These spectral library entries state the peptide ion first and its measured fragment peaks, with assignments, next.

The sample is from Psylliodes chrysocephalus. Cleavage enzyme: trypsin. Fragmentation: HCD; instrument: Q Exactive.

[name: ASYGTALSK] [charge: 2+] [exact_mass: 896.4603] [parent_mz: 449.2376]
peak	Product m/z	rel_int	Annotation
1	64.039	13
2	70.066	54
3	76.414	11
4	83.061	104
5	84.081	22	imm(K-NH3)
6	85.832	11
7	86.061	16
8	86.097	29	imm(L/I)
9	88.040	13
10	101.071	15
11	112.152	12
12	112.738	11
13	113.072	89
14	121.549	14
15	129.102	61	y1-H2O
16	130.086	15	y1-NH3
17	130.913	12
18	131.082	458	a2
19	133.061	17
20	136.076	1000	imm(Y)
21	136.088	28
22	142.538	12
23	147.113	52	y1
24	159.076	405	b2
25	183.150	13
26	212.102	19
27	216.135	19	y2-H2O
28	221.092	46	internal YG
29	223.108	276	internal SY-CO
30	224.299	19
31	234.145	153	y2
32	244.165	24
33	251.102	54	internal SY
34	267.011	14
35	304.130	59	b3-H2O
36	343.198	22	internal GTAL
37	347.228	76	y3
38	352.686	22
39	361.196	118	y7-H2O(2+)
40	370.202	139	y7(2+)
41	412.220	17
42	413.720	14	y8(2+)
43	418.264	73	y4
44	418.711	16
45	440.233	19	p-H2O(2+)
46	444.188	20
47	462.195	19	b5-H2O
48	478.267	27
49	506.261	14
50	519.314	85	y5
51	558.323	59	y6-H2O
52	575.288	17
53	576.336	585	y6
54	638.366	10
55	687.372	19
56	721.383	44	y7-H2O
57	739.397	231	y7
58	826.423	42	y8
$$$$
Estimated probability: 0.99

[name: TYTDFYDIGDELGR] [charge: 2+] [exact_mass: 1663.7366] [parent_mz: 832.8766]
peak	Product m/z	rel_int	Annotation
1	115.272	12
2	120.081	168	imm(F)
3	129.102	61
4	130.086	13
5	136.076	155	imm(Y)
6	138.055	21
7	143.118	63	internal IG-CO
8	147.113	25
9	155.620	11
10	159.092	21
11	171.113	61	internal IG
12	173.129	42
13	175.120	59	y1
14	183.149	28
15	185.091	22
16	185.165	30
17	189.087	13	internal TD-CO
18	192.102	44
19	193.097	33
20	197.129	26
21	199.072	11	internal TD-H2O
22	201.123	25
23	211.145	14
24	213.160	22
25	214.155	20
26	215.138	17
27	217.082	75	internal TD
28	219.112	22
29	225.159	12
30	232.141	76	y2
31	235.107	11	internal DF-CO
32	237.123	1000	a2
33	242.149	11
34	247.108	28	b2-H2O
35	251.150	23
36	263.103	28	internal DF
37	265.118	426	b2
38	270.181	78
39	283.143	31	internal FY-CO
40	302.098	12	internal GDE
41	311.138	27	internal FY
42	320.161	12
43	322.141	12
44	326.171	12
45	345.224	83	y3
46	346.139	41	internal TDF-H2O
47	348.155	25	b3-H2O
48	362.135	21	internal YTD-H2O
49	364.150	87	internal TDF
50	366.167	61	b3
51	367.165	29
52	380.146	40	internal YTD
53	394.176	12
54	398.220	11
55	426.164	57	internal DFY
56	445.173	12
57	447.188	27
58	458.299	75
59	463.182	72	b4-H2O
60	474.267	161	y4
61	481.193	102	b4
62	499.220	13
63	509.202	29
64	524.811	30
65	527.212	30	internal YTDF
66	541.193	12	internal DFYD
67	582.255	29
68	583.242	18
69	589.294	58	y5
70	592.243	24
71	595.360	11
72	600.265	27	a5
73	604.319	11
74	610.249	68	b5-H2O
75	624.228	12
76	628.260	41	b5
77	629.280	12
78	642.240	48
79	646.315	475	y6
80	706.435	44
81	741.415	12
82	759.399	368	y7
83	773.322	25
84	823.874	23	p-H2O(2+)
85	874.426	434	y8
86	888.345	27	b7-H2O
87	914.473	20
88	993.004	31
89	1037.237	13
90	1037.490	472	y9
91	1057.530	13
92	1058.025	28
93	1110.642	11
94	1114.572	12
95	1184.557	251	y10
96	1299.586	216	y11
97	1351.693	22
98	1382.609	22
99	1400.633	349	y12
100	1402.657	13
$$$$
Estimated probability: 0.99

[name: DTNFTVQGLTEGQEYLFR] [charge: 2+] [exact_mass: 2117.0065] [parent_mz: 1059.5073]
peak	Product m/z	rel_int	Annotation
1	145.843	38
2	159.092	96
3	160.071	31
4	168.066	36
5	173.129	31	internal TV-CO
6	175.119	139	y1
7	199.071	61	b2-H2O
8	199.180	86
9	201.123	39	internal TV
10	204.086	60
11	216.098	60	internal TN
12	217.081	78	b2
13	227.176	87
14	228.134	40	internal VQ
15	234.123	83	internal NF-CO
16	242.150	33
17	244.165	63
18	249.123	49	internal FT
19	262.119	78	internal NF
20	263.140	38
21	288.134	65
22	298.212	93
23	300.156	35
24	303.132	36	a3
25	306.146	43
26	313.114	163	b3-H2O
27	316.131	31
28	322.187	174	y2
29	330.184	38
30	331.125	326	b3
31	345.155	161	internal TNF-H2O
32	346.141	31
33	363.166	71	internal TNF
34	373.150	64
35	429.175	49
36	432.186	31
37	433.171	34
38	435.272	135	y3
39	444.226	85
40	446.202	37
41	450.197	128	a4
42	460.183	33	b4-H2O
43	474.211	73
44	478.193	236	b4
45	495.221	33
46	513.228	45
47	526.194	36
48	527.355	50
49	534.218	36
50	543.218	59
51	544.204	129
52	551.245	53	a5
53	561.230	325	b5-H2O
54	562.219	116	b5-NH3
55	579.240	193	b5
56	598.336	183	y4
57	615.272	57
58	621.264	47
59	625.265	32
60	632.303	44
61	633.284	38
62	642.290	68
63	643.271	110
64	660.298	329	b6-H2O
65	661.293	102
66	678.301	148
67	727.380	100	y5
68	788.354	44	b7-H2O
69	789.345	39	b7-NH3
70	806.363	45	b7
71	843.410	29
72	845.382	40	b8-H2O
73	846.371	40	b8-NH3
74	855.437	71	y6
75	863.379	65
76	912.457	417	y7
77	958.460	36	b9-H2O
78	959.452	39	b9-NH3
79	976.473	45	b9
80	1041.500	261	y8
81	1142.547	724	y9
82	1156.096	42
83	1156.580	52
84	1161.608	68
85	1189.681	35
86	1212.125	30
87	1255.630	208	y10
88	1294.642	48	y11-H2O
89	1299.726	99
90	1312.653	1000	y11
91	1360.679	38
92	1383.674	40
93	1422.697	114	y12-H2O
94	1423.688	292	y12-NH3
95	1440.711	883	y12
96	1504.745	30
97	1539.781	416	y13
98	1623.809	33	y14-NH3
99	1640.828	305	y14
100	1787.919	38
$$$$
Estimated probability: 0.99

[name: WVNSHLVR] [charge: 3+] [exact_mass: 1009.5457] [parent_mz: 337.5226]
peak	Product m/z	rel_int	Annotation
1	70.066	49
2	72.081	246	imm(V)
3	84.045	21
4	84.081	99
5	86.097	414	imm(L/I)
6	87.056	119	imm(N)
7	88.040	63
8	104.053	52
9	110.072	114	imm(H)
10	115.087	17
11	116.071	20
12	120.081	81
13	127.087	59
14	129.102	134
15	130.065	49
16	130.087	51
17	132.081	261
18	136.076	69
19	144.081	22
20	147.113	138
21	153.066	51
22	158.093	40	y1-NH3
23	159.059	26
24	159.077	22
25	159.092	444	imm(W)
26	169.097	21
27	170.043	27
28	170.060	1000
29	170.093	317
30	173.128	16
31	174.087	25
32	175.119	286	y1
33	184.042	62
34	186.124	81
35	187.087	16
36	187.107	25
37	187.144	109
38	199.180	82
39	201.068	15
40	201.123	18
41	204.134	471
42	206.092	60
43	212.037	79
44	214.119	69
45	215.655	16
46	218.096	260
47	225.099	44
48	227.175	19
49	229.064	90
50	241.134	91
51	246.091	102
52	258.162	80	a2
53	260.195	17
54	260.660	110
55	262.668	209	y4(2+)
56	269.126	17
57	274.188	139	y2
58	283.110	18
59	286.168	164
60	288.202	19
61	290.137	125
62	297.129	33
63	297.169	90
64	300.165	65
65	302.172	28
66	304.134	21	b5-NH3(2+)
67	305.095	16
68	305.132	27
69	306.185	188	y5(2+)
70	308.678	19
71	310.177	22
72	312.167	18
73	317.218	552
74	321.169	311
75	325.122	126
76	331.847	325	p-NH3(3+)
77	346.183	22
78	354.200	20	y6-H2O(2+)
79	354.692	87	y6-NH3(2+)
80	359.174	27
81	359.686	23
82	363.206	280	y6(2+)
83	368.198	44
84	368.694	15
85	387.271	278	y3
86	403.737	21	y7-H2O(2+)
87	404.226	92	y7-NH3(2+)
88	412.740	346	y7(2+)
89	416.263	19
90	430.302	382
91	431.729	70
92	460.288	95
93	520.323	17
94	524.329	76	y4
95	561.343	83
96	571.323	21
97	593.346	15	y5-H2O
98	611.363	158	y5
99	725.403	88	y6
100	736.370	27
$$$$
Estimated probability: 0.99

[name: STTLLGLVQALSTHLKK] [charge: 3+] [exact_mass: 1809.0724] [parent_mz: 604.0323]
peak	Product m/z	rel_int	Annotation
1	129.102	134	y1-H2O
2	130.087	104	y1-NH3
3	136.076	39
4	143.081	203
5	143.118	70
6	147.113	139	y1
7	159.091	167
8	161.092	225	a2
9	169.134	79
10	171.076	123	b2-H2O
11	171.114	83
12	175.120	179
13	185.165	130
14	187.144	251
15	189.087	198	b2
16	197.092	159
17	197.129	64
18	199.181	589
19	201.123	132
20	203.118	168
21	204.135	80
22	215.139	199
23	226.083	34
24	227.175	300
25	228.135	80
26	229.119	37
27	243.109	68
28	248.161	75
29	251.121	169
30	254.114	235
31	259.141	79
32	260.139	40
33	262.119	127
34	270.182	38	internal GLV
35	272.124	477	b3-H2O
36	275.208	91	y2
37	276.166	159
38	284.197	154	internal LLG
39	290.135	106	b3
40	305.119	84
41	325.187	166
42	339.202	33
43	353.182	182
44	375.226	40	a4
45	383.266	40	internal LGLV
46	385.203	170
47	389.249	315
48	403.220	72	b4
49	404.739	40
50	414.271	109
51	452.254	40
52	502.334	1000
53	504.800	95	y9-NH3(2+)
54	506.275	86
55	513.309	75	y9(2+)
56	525.350	68	y4
57	530.250	71
58	562.840	175	y10(2+)
59	563.013	65
60	592.026	74
61	598.028	76	p-H2O(3+)
62	601.402	446
63	619.385	64	y11(2+)
64	621.298	129
65	623.279	145
66	626.397	70	y5
67	647.896	586	y12(2+)
68	650.389	88
69	672.263	38
70	679.823	191
71	704.438	709	y13(2+)
72	712.438	39
73	713.431	234	y6
74	714.857	38
75	729.339	154
76	729.482	123
77	729.861	119
78	734.392	113
79	760.977	262	y14(2+)
80	771.879	69
81	791.867	175
82	803.306	102
83	811.503	288	y15(2+)
84	820.909	37
85	821.313	86
86	826.513	246	y7
87	843.507	161
88	848.915	137
89	849.414	278
90	897.551	275	y8
91	919.493	37
92	920.491	70
93	928.450	162
94	980.453	374
95	990.573	34
96	1008.579	107	y9-NH3
97	1025.611	274	y9
98	1124.685	139	y10
99	1125.672	92
100	1294.769	71
$$$$
Estimated probability: 0.99